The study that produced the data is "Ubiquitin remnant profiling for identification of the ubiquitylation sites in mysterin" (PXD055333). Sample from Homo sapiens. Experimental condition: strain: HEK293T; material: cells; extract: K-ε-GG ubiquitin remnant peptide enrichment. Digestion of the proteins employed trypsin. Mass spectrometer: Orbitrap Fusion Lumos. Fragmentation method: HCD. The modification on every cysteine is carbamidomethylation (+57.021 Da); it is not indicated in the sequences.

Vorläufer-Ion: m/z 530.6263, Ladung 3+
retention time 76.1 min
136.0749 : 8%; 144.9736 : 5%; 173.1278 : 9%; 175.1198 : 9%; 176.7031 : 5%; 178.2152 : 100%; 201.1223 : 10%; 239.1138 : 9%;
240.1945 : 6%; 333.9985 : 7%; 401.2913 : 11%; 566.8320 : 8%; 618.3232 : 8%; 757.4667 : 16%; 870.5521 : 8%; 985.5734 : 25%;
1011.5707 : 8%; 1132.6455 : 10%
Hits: {"LSGEAFDINK(gg)LIR": 0.99}
Calculated mass: 1588.8573 Da
Mass error: -0.1 ppm
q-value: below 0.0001
Source protein: Gem-associated protein 5 (GEMIN5, Q8TEQ6)
Protein's organism: Homo sapiens
Residues whose order the peaks leave open: L1-S2, G3-A5, N9-K10
Labelled peaks:
173.1278  a2
175.1198  y1
201.1223  b2
401.2913  y3
566.8320  y8^2
757.4667  y5
870.5521  y6
985.5734  y7
1132.6455  y8